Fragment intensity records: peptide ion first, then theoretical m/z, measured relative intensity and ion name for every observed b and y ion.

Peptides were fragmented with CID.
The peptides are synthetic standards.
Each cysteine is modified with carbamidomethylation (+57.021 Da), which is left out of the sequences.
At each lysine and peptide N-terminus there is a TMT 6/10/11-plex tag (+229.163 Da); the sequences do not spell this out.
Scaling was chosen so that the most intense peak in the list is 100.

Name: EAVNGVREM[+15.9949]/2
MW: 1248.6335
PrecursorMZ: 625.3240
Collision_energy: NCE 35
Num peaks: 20
295.096 3 y2
304.147 1 y5++
359.213 31 b1
361.169 2 y6++
430.250 23 b2
446.221 2 y8++
451.197 5 y3
478.280 67 b7++
529.318 49 b3
542.801 100 b8++
550.265 50 y4
607.287 75 y5
643.361 13 b4
700.383 15 b5
721.330 20 y6
799.451 32 b6
820.398 13 y7
891.435 31 y8
955.552 4 b7
1084.595 6 b8

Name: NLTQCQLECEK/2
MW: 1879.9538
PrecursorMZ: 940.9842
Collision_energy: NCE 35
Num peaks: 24
344.213 44 b1
376.276 66 y1
457.297 44 b2
505.318 20 y2
558.345 38 b3
598.286 4 y7++
662.315 3 y8++
665.349 100 y3
686.403 48 b4
712.839 4 y9++
769.381 10 y10++
794.392 69 y4
846.434 42 b5
907.476 63 y5
974.493 39 b6
1035.534 28 y6
1087.577 41 b7
1195.565 82 y7
1216.619 73 b8
1323.623 42 y8
1376.650 15 b9
1424.671 86 y9
1505.693 48 b10
1537.755 39 y10

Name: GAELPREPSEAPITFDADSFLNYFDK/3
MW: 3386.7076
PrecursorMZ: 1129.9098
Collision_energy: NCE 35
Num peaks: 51
376.276 16 y1
427.258 1 b6++
487.271 8 b3
491.303 5 y2
491.780 2 b7++
600.355 11 b4
638.371 11 y3
648.343 15 b10++
683.862 10 b11++
732.388 7 b12++
788.930 9 b13++
801.434 14 y4
839.454 9 b14++
853.509 1 b6
906.438 1 y13++
912.988 7 b15++
915.477 22 y5
970.502 100 b16++
982.552 4 b7
1006.020 10 b17++
1011.507 4 y15++
1028.561 18 y6
1063.534 79 b18++
1079.605 1 b8
1107.050 11 b19++
1111.546 5 y17++
1166.637 7 b9
1175.630 8 y7
1180.584 10 b20++
1203.589 3 y19++
1237.126 20 b21++
1262.662 31 y8
1268.110 1 y20++
1294.147 21 b22++
1295.679 7 b10
1346.161 1 y21++
1366.716 13 b11
1375.679 15 b23++
1377.689 6 y9
1394.687 11 y22++
1448.726 36 y10
1449.213 19 b24++
1451.229 9 y23++
1506.727 50 b25++
1515.750 6 y24++
1563.753 8 y11
1576.853 6 b13
1677.901 2 b14
1710.821 3 y12
1811.869 5 y13
1939.996 4 b16

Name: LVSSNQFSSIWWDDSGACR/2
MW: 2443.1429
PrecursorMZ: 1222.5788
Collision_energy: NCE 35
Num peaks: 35
343.254 4 b1
442.323 19 b2
463.208 6 y4
529.355 13 b3
550.240 100 y5
576.730 2 y9++
616.387 8 b4
633.272 2 y10++
665.267 68 y6
730.430 18 b5
780.294 24 y7
857.868 4 y14++
858.488 37 b6
914.889 2 y15++
958.405 2 y16++
966.373 46 y8
1001.921 2 y17++
1005.557 33 b7
1051.455 3 y18++
1092.589 32 b8
1152.453 93 y9
1179.621 34 b9
1265.537 25 y10
1292.705 43 b10
1352.569 24 y11
1439.601 40 y12
1478.784 35 b11
1586.669 25 y13
1664.863 13 b12
1714.728 8 y14
1779.890 42 b13
1828.771 8 y15
1894.917 45 b14
1915.803 12 y16
1981.949 3 b15

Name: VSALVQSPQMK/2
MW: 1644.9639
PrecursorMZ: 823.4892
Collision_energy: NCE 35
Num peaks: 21
329.239 19 b1
376.276 38 y1
416.271 22 b2
474.263 2 y6++
487.308 35 b3
507.316 18 y2
600.392 84 b4
635.375 16 y3
659.374 7 y10++
699.460 77 b5
732.428 100 y4
819.460 13 y5
827.519 12 b6
914.551 51 b7
947.518 53 y6
1046.587 51 y7
1139.662 10 b9
1159.671 25 y8
1230.708 15 y9
1270.703 15 b10
1317.740 34 y10

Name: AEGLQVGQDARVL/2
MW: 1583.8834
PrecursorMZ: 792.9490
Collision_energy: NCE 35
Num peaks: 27
231.170 1 y2
301.207 8 b1
351.201 1 y6++
387.271 3 y3
430.250 16 b2
458.309 83 y4
487.271 10 b3
549.817 1 y10++
573.336 9 y5
578.328 1 y11++
600.355 15 b4
642.849 2 y12++
677.867 55 b11++
701.394 14 y6
727.402 22 b12++
728.414 45 b5
758.416 20 y7
827.482 27 b6
857.484 11 y8
884.504 9 b7
985.543 7 y9
1012.562 9 b8
1098.627 3 y10
1127.589 100 b9
1155.648 20 y11
1198.627 4 b10
1284.691 9 y12

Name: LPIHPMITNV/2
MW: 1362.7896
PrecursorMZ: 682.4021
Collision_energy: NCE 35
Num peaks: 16
232.129 1 y2
333.177 2 y3
343.254 13 b1
394.255 8 b5++
440.307 2 b2
446.261 21 y4
459.775 45 b6++
516.317 81 b7++
553.391 19 b3
566.841 23 b8++
623.863 100 b9++
690.450 64 b4
811.413 5 y7
918.543 9 b6
1021.550 9 y9
1031.627 7 b7

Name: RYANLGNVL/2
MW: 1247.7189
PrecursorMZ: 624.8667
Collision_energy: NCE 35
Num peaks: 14
231.170 3 y2
367.711 4 b4++
386.271 3 b1
424.253 4 b5++
452.764 5 b6++
509.785 79 b7++
515.319 2 y5
549.335 2 b2
559.319 100 b8++
734.415 4 b4
847.499 3 b5
904.520 4 b6
1018.563 14 b7
1117.632 2 b8

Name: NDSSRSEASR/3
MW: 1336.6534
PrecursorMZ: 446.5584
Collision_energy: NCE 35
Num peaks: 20
131.579 1 y2++
175.119 4 y1
262.151 1 y2
333.188 9 y3
344.213 4 b1
353.186 2 y6++
395.206 6 b5++
396.702 2 y7++
438.722 3 b6++
440.218 100 y8++
459.240 40 b2
462.231 3 y4
497.731 1 y9++
503.244 10 b7++
538.762 8 b8++
546.272 3 b3
549.263 8 y5
582.278 16 b9++
633.304 2 b4
705.364 2 y6

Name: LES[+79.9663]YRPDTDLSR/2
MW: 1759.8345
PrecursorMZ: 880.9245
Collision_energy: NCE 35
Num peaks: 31
262.151 2 y2
343.254 10 b1
375.235 60 y3
402.198 7 y7++
472.297 29 b2
480.249 2 y8++
490.262 12 y4
528.260 2 b6++
585.773 10 b7++
591.310 100 y5
636.297 5 b8++
639.295 3 b3
645.280 18 y10++
693.811 27 b9++
706.337 3 y6
709.801 15 y11++
750.353 15 b10++
793.869 25 b11++
802.359 85 b4
803.389 97 y7
958.460 30 b5
959.490 19 y8
1055.512 1 b6
1122.554 33 y9
1170.539 66 b7
1271.587 6 b8
1289.552 46 y10
1386.614 40 b9
1418.595 8 y11
1499.698 5 b10
1586.730 4 b11

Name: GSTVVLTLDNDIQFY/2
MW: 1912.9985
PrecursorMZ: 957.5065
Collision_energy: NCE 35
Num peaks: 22
329.150 9 y2
457.208 20 y3
475.271 6 b3
570.292 3 y4
574.340 37 b4
673.408 74 b5
685.319 3 y5
786.492 100 b6
799.362 6 y6
887.540 60 b7
914.389 51 y7
1000.624 71 b8
1027.473 34 y8
1115.651 17 b9
1128.521 51 y9
1229.694 9 b10
1241.605 34 y10
1340.673 20 y11
1344.721 14 b11
1439.742 6 y12
1457.805 51 b12
1585.864 23 b13